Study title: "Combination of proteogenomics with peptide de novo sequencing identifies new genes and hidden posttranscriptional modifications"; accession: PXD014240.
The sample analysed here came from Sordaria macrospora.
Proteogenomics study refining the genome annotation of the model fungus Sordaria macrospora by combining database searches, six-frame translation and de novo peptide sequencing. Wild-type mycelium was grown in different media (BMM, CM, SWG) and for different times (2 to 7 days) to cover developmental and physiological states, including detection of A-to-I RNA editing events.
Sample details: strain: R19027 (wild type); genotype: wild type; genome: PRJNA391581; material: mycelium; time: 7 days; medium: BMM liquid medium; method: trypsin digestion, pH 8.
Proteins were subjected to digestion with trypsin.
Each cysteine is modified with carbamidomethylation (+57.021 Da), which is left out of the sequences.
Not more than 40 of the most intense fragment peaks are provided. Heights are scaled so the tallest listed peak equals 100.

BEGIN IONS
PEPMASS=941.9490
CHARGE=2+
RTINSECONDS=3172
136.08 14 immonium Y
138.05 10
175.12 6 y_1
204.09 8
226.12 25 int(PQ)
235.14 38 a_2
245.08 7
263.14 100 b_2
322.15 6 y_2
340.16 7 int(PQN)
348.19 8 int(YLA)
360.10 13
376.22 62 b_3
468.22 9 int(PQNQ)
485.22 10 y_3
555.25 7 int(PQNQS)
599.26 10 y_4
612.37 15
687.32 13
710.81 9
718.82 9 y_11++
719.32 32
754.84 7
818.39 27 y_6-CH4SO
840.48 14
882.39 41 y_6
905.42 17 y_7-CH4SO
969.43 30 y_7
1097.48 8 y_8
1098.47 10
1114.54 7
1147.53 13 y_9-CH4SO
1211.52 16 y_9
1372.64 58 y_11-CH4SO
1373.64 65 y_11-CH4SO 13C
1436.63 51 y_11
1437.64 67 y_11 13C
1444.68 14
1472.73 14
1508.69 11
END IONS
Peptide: VYLAPQNQSPWNYM(+15.99)R - 0.99
Mods: oxidation on M14
Error: +0.1 ppm
Explained intensity: 79%
Bonds covered: 11 of 14
Source protein: Protein farnesyltransferase/geranylgeranyltransferase type-1 subunit alpha (SMACR_03092, A0A8S8ZDD7)
Taxon: Sordaria macrospora
Measured neutral mass: 1881.883 Da